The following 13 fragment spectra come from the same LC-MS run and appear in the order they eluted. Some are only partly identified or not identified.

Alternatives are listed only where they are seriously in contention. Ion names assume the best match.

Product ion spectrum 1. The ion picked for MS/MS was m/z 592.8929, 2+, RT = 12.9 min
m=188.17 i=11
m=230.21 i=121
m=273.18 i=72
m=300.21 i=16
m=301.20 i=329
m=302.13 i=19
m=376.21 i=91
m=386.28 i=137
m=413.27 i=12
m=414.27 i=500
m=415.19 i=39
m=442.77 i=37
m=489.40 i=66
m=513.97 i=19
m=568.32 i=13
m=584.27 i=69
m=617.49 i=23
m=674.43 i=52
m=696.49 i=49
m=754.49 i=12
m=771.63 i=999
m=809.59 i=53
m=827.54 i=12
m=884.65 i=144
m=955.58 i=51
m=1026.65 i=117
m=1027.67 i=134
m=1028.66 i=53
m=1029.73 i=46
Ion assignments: a1 273.18, b1 301.20, y1 376.21, a2 or y5^2 386.28, b2 414.27, b2 iso1 415.19, y6^2 442.77, y2 489.40, b4 568.32, y3 617.49, y4 674.43, b5 696.49, y5-NH3 754.49, y5 771.63, b6 809.59, y6 884.65
Candidates:
1. [TMT6plex]-ALPGQLK[TMT6plex] [99%]

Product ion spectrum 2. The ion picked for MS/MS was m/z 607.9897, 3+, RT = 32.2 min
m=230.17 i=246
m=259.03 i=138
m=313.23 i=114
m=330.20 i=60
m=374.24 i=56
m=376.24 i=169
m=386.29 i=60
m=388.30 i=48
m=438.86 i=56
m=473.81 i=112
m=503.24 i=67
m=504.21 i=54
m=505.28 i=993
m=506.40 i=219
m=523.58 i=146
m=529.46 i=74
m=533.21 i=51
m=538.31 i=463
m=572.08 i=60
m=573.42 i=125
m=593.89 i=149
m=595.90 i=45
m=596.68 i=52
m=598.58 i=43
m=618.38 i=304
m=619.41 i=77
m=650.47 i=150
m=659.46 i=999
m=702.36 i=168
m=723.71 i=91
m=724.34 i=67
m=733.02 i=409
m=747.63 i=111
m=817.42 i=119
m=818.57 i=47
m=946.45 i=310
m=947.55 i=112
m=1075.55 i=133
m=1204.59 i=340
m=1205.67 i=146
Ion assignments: none made
Candidates: unidentified

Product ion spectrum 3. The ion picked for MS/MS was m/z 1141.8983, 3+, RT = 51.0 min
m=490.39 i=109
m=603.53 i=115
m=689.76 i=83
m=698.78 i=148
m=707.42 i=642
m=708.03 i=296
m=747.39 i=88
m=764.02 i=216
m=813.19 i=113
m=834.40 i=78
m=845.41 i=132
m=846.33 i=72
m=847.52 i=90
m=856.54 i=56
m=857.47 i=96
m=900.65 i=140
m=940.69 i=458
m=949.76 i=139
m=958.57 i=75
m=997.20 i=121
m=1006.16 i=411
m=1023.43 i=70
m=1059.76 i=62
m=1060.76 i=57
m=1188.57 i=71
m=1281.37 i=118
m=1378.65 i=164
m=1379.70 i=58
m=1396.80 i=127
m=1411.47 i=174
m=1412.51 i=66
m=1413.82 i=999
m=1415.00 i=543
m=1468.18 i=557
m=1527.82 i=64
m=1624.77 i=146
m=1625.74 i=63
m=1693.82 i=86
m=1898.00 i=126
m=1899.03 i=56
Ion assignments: y2 490.39, y3 603.53, y10^2 707.42, b5 747.39, y11^2 764.02, b13^2 813.19, b6 834.40, y5 845.41, y5 iso1 846.33, b14-H2O^2 847.52, b14^2 856.54, y12^2 857.47, y13^2 900.65, b15-H2O^2 or y6-H2O 940.69, b15^2 949.76, y6 958.57, b16-H2O^2 997.20, b16^2 1006.16, y15^2 1023.43, y7 1059.76, b21-H2O^2 1281.37, b11 1378.65, b11 iso1 1379.70, y10-NH3 1396.80, b23^2 1411.47, y10 1413.82, y10 iso1 1415.00, b24^2 1468.18, b13 1624.77, b13 iso1 1625.74, b14-H2O 1693.82, b15 1898.00, b15 iso1 1899.03
Candidates:
1. [TMT6plex]-VEMGTSSQN[Deamidated]DVDMSWIPQETLNQINK[TMT6plex] [75%]
2. [TMT6plex]-VEMGTSSQ[Deamidated]NDVDMSWIPQETLNQINK[TMT6plex] [15%]
The peaks do not settle the modification site.

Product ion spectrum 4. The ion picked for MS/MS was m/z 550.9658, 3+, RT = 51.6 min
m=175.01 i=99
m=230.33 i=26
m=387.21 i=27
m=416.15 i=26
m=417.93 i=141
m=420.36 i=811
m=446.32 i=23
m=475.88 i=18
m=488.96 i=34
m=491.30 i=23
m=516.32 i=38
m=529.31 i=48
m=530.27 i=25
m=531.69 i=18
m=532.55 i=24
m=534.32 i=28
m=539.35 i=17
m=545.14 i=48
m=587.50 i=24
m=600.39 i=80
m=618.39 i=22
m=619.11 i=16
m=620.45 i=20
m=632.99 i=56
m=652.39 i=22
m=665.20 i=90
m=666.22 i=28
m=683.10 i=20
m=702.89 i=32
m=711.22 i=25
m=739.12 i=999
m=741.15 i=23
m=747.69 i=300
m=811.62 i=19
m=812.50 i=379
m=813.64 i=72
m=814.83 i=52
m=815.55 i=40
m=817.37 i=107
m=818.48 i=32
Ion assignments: y1 175.01, y3 387.21, b1 416.15, b5^2 417.93, b6^2 446.32, y4-H2O 516.32, b2 529.31, y4 534.32, precursor-H2O^3 545.14, b3 600.39, y11^2 618.39, b9^2 632.99, b11^2 739.12, y7 817.37, y7 iso1 818.48
Candidates:
1. [TMT6plex]-WLAPDGLIFPDR with a sodium ion in place of a proton (+21.982 Da) (unlocalised) [40%]

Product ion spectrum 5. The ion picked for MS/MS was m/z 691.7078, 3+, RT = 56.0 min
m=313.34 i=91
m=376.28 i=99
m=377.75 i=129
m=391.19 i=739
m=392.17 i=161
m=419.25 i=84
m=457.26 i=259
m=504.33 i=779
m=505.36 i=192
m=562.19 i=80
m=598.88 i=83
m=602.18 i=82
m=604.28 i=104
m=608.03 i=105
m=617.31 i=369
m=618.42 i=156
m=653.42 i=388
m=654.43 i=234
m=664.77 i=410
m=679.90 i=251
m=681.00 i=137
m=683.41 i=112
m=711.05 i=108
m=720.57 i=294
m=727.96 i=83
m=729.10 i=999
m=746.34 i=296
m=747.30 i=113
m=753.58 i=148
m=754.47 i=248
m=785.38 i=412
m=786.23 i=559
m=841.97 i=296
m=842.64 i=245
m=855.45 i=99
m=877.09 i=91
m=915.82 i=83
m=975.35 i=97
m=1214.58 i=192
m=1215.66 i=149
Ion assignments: b5^2 377.75, y3 391.19, y3 iso1 392.17, b2 457.26, y4 504.33, y4 iso1 505.36, b9-H2O^2 598.88, b9^2 608.03, y5 617.31, y5 iso1 618.42, b4 653.42, b10^2 664.77, y12^2 711.05, b11^2 729.10, y6 746.34, y6 iso1 747.30, b5 754.47, b12^2 785.38, b13^2 841.97, b6 855.45, b14^2 915.82, b9 1214.58, b9 iso1 1215.66
Candidates:
1. [TMT6plex]-LNPVTTDEDLEIIFS[Dehydrated]R [85%]

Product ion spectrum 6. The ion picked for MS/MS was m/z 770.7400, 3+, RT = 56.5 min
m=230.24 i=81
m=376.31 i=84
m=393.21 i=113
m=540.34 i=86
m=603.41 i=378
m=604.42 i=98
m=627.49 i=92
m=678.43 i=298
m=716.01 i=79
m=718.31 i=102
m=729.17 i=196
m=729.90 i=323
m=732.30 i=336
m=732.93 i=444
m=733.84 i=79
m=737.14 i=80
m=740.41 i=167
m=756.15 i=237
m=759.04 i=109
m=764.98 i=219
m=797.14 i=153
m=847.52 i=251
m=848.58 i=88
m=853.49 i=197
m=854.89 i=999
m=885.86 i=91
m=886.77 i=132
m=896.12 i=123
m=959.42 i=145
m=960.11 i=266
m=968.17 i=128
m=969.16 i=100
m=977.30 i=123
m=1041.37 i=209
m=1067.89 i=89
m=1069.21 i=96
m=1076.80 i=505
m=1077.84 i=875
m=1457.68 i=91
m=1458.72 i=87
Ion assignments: y1 376.31, b1 393.21, b2 540.34, y3 603.41, y3 iso1 604.42, y4 718.31, y11^2 729.17, b11^2 732.30, b4 740.41, precursor-H2O^3 764.98, b12^2 797.14, y5 847.52, y5 iso1 848.58, b5 853.49, b13^2 854.89, y14^2 885.86, y15^2 or b15-H2O^2 959.42, b15^2 968.17, y11 1457.68, y11 iso1 1458.72
Candidates:
1. [TMT6plex]-YFSLIPTGFADEDINK[TMT6plex] plus a sodium ion in place of a proton (+21.982 Da), site not determined [90%]

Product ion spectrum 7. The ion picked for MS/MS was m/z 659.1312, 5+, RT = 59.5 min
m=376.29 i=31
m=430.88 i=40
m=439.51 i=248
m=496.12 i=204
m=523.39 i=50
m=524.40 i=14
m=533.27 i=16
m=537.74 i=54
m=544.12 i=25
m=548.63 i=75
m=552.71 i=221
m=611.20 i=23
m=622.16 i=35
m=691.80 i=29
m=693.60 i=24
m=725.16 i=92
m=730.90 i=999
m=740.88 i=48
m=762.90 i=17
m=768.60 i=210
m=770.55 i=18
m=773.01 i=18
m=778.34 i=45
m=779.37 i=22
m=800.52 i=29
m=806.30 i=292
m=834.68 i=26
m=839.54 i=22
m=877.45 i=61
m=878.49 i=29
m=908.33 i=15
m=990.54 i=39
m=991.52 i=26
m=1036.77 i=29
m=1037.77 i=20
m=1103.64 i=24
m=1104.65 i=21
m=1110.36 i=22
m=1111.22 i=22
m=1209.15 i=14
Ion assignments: y5^2 or b6^2 439.51, b7^2 496.12, y2 523.39, y2 iso1 524.40, b3 533.27, b8^2 552.71, b5 778.34, b5 iso1 779.37, y11^2 806.30, b7 990.54, b7 iso1 991.52, b8 1103.64
Candidates:
1. [TMT6plex]-SSEMNVLIPTEGGDFNEFPVPEQFK[TMT6plex] + a sodium ion in place of a proton (+21.982 Da) (site open) [40%]

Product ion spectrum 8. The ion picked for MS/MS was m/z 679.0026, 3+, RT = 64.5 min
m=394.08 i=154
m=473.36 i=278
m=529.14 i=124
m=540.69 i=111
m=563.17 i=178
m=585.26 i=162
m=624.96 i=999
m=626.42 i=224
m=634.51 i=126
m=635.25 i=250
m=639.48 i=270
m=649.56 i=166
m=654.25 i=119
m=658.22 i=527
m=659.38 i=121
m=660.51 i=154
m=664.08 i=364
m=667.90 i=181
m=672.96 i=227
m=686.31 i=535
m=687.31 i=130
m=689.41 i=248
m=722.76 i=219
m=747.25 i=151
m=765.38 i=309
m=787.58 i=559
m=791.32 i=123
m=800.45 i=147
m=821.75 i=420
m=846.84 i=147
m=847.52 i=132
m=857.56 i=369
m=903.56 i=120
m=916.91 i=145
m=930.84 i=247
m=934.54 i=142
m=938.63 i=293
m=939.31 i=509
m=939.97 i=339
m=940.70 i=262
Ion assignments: b3 529.14, y9^2 624.96, b4 658.22, b4 iso1 659.38, precursor-H2O^3 672.96, y5 686.31, y5 iso1 687.31, y10^2 689.41, b5 787.58, b11^2 800.45, y13^2 846.84, b12^2 857.56, b13^2 930.84, b6 934.54
Candidates:
1. [TMT6plex]-LSVEEFFMDLHNFR plus a sodium ion in place of a proton (+21.982 Da), site not determined [90%]

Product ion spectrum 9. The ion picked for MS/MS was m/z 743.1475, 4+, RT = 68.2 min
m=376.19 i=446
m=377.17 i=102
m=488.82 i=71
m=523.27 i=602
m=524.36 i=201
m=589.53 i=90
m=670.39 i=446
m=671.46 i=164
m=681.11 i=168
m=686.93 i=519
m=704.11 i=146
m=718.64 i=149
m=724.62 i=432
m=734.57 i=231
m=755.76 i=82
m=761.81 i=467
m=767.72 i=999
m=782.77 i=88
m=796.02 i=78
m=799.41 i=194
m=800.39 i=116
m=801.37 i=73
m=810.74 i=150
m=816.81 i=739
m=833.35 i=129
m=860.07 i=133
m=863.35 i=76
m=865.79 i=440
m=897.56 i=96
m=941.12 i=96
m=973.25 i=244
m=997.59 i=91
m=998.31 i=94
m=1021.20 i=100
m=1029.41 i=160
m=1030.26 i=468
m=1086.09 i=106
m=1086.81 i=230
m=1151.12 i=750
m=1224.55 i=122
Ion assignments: y1 376.19, y1 iso1 377.17, b7^2 488.82, y2 523.27, y2 iso1 524.36, y3 670.39, y3 iso1 671.46, b11^2 704.11, y11^2 782.77, b13-H2O^2 796.02, y4 799.41, y4 iso1 800.39, y12^2 833.35, b6 863.35, b16^2 973.25, y15^2 997.59, b17^2 1029.41, b18^2 1086.09, b20^2 1224.55
Candidates:
1. [TMT6plex]-TVYVGNLNSQTTTADQLLEFFK[TMT6plex] + a sodium ion in place of a proton (+21.982 Da) (site open) [40%]

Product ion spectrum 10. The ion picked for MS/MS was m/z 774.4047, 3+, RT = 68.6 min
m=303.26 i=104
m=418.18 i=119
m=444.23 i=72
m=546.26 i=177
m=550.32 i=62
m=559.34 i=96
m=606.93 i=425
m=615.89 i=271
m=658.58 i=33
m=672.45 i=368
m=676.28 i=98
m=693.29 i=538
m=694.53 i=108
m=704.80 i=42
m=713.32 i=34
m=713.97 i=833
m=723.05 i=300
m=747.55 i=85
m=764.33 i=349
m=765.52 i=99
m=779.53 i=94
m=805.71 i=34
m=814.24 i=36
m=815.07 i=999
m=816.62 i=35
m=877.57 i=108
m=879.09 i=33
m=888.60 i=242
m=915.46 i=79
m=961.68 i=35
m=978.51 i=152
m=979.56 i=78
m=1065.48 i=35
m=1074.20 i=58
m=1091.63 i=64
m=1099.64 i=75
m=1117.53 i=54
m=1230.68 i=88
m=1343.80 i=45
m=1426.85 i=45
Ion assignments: y2 303.26, y3 418.18, b2 444.23, y4 546.26, b8^2 559.34, b9-H2O^2 606.93, b9^2 615.89, b10^2 672.45, y5-NH3 676.28, y5 693.29, b11-H2O^2 713.97, b11^2 723.05, y6 764.33, y6 iso1 765.52, b12^2 779.53, b13^2 815.07, y7 877.57, b14^2 888.60, b6 915.46, y8 978.51, y8 iso1 979.56, b17^2 1074.20, y9 1091.63, b8-H2O 1099.64, b8 1117.53, b9 1230.68, b10 1343.80
Candidates:
1. [TMT6plex]-DVPW[Dioxidation]GVDSLITLAFQDQR [85%]

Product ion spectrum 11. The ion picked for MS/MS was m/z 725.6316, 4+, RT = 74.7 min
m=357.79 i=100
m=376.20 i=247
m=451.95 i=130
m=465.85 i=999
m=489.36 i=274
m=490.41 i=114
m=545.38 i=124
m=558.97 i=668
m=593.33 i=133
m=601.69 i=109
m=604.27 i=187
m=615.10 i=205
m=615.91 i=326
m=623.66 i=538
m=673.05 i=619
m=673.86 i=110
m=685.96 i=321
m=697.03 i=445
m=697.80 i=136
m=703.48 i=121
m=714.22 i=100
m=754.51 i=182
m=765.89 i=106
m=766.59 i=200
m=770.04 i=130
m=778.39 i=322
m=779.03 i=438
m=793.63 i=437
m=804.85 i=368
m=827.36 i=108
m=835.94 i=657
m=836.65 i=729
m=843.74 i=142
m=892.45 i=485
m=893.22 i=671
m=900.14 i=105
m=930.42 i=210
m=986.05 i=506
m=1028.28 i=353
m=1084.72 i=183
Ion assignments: none made
Candidates: unidentified

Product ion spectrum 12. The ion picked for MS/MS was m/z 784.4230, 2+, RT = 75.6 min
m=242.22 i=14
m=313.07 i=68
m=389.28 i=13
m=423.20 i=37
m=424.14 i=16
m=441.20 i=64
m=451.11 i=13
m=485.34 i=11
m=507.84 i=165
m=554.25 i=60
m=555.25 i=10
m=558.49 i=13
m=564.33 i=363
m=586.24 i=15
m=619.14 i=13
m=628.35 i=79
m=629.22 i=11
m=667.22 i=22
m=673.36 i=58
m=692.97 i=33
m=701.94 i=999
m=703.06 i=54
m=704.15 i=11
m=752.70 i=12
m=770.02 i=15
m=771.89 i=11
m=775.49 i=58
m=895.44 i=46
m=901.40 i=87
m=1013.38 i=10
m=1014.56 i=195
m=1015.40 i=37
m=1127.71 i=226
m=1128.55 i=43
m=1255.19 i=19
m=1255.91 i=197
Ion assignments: y2 313.07, y3-H2O 423.20, y3 441.20, y4 554.25, y4 iso1 555.25, y5 667.22, b4 673.36, precursor-H2O^2 775.49, y7 895.44, b6 901.40, b7 1014.56, b7 iso1 1015.40, b8 1127.71, b8 iso1 1128.55
Candidates:
1. [TMT6plex]-LNTDPMLLQFF [99%]

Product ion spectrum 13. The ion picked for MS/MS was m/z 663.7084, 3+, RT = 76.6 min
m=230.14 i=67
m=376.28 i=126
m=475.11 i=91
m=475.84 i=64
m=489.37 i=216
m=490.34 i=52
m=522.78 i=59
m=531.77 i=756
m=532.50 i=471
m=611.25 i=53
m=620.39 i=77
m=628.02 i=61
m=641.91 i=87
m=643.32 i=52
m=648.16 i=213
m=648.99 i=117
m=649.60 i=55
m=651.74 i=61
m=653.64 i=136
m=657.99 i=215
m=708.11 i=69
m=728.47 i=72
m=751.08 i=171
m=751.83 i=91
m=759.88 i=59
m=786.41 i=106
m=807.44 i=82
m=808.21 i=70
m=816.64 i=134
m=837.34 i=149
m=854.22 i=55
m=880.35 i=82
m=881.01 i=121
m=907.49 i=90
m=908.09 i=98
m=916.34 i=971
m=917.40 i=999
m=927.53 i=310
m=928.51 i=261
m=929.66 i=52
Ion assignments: none made
Candidates: no reliable match

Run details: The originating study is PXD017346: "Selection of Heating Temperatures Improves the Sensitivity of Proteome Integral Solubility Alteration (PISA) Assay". Origin (species): Homo sapiens. The study evaluates how the choice of heating temperatures affects the sensitivity of the proteome integral solubility alteration (PISA) thermal shift assay. Human cell line lysate was treated with a ligand (here 10 mM NAD) or control, heated at selected temperatures (52 and 54 °C), and the soluble fractions were compared by TMT-based quantitative proteomics. The sample: material: cell line lysate. Enzyme used for proteolysis: trypsin. For these measurements the instrument was Orbitrap Fusion and fragmentation was done by CID. The fragment scans are low resolution (about ±0.5 m/z).